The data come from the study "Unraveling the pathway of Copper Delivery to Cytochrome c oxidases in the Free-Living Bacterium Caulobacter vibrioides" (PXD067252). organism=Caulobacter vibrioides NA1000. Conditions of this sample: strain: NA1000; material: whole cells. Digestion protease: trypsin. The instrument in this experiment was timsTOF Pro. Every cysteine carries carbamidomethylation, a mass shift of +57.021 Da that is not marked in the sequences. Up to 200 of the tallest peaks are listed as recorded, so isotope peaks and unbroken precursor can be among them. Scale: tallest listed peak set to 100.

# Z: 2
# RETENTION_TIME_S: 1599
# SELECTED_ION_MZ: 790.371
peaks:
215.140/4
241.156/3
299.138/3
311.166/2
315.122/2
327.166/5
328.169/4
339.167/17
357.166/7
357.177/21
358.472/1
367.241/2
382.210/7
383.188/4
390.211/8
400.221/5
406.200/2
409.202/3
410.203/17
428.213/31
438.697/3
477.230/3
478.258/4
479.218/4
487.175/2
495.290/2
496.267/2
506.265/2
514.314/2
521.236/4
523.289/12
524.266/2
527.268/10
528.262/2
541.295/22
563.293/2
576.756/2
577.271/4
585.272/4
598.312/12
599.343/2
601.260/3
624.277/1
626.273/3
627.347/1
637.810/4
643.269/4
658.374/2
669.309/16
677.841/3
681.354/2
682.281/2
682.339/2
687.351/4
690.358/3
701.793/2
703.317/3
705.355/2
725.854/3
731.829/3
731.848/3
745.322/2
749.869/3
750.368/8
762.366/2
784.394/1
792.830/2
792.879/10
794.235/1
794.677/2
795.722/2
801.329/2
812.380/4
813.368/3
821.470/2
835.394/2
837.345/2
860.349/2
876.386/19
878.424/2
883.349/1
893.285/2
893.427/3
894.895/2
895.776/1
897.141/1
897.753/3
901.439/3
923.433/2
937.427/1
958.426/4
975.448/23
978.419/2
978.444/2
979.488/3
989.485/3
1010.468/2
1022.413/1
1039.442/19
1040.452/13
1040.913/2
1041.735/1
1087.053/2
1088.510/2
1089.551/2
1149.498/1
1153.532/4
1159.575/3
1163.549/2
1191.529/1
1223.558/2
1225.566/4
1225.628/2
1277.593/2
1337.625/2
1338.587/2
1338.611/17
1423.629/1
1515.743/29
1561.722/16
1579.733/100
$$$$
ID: EINAIYMM(ox)AHSGAR
Estimated probability: 75%
Could also be: EINAIYM(ox)MAHSGAR [20%]
Positional isomers that this scan does not fully resolve.
Organism: Caulobacter vibrioides
Identified fragments (best match): 215.140 a2; 339.167 b3-H2O; 357.177 b3; 390.211 y4; 400.221 a4; 410.203 b4-H2O; 428.213 b4; 438.697 y8++; 523.289 b5-H2O; 524.266 b5-NH3; 527.268 y5; 541.295 b5; 598.312 y6; 669.309 y12++; 703.317 b13++; 725.854 y13++; 812.380 y8-CH4SO; 835.394 b7; 876.386 y8; 975.448 y9-CH4SO; 1022.413 y9-NH3; 1039.442 y9; 1040.452 y9 isotope; 1159.575 y11-CH4SO; 1223.558 y11; 1337.625 y12; 1579.733 p